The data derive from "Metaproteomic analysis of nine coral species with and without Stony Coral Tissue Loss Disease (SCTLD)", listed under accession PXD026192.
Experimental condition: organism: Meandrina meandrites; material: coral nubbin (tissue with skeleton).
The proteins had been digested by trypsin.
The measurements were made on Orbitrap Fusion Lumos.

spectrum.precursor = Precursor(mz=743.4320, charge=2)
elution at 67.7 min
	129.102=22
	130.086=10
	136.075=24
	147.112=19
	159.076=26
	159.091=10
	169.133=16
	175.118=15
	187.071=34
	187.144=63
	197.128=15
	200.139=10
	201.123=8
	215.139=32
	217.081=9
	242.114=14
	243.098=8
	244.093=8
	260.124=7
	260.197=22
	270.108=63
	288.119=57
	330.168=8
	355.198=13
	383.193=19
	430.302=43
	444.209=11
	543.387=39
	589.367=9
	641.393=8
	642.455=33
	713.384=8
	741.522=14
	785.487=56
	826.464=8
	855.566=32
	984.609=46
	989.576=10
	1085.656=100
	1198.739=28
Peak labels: 1085.656 (y10), 187.144 (internal TL-CO), 270.108 (b3-H2O), 288.119 (b3), 984.609 (y9), 430.302 (y4), 543.387 (y5), 187.071 (b2), 642.455 (y6), 215.139 (internal TL), 855.566 (y8), 1198.739 (y11), 159.076 (a2), 129.102 (y1-H2O), 260.197 (y2), 147.112 (y1), 383.193 (b4-H2O), 197.128 (internal TL-H2O), 741.522 (y7), 444.209 (internal TENV), 130.086 (y1-NH3), 244.093 (internal EN), 641.393 (y12-H2O^2+), 260.124 (a3)
Interpretation: DATLTENVVLGLLK
Chance of being right: 0.99
Not ruled out: none
Calculated monoisotopic mass: 1484.8450 Da
Mass error: +3.0 ppm
Bond coverage: 11 of 13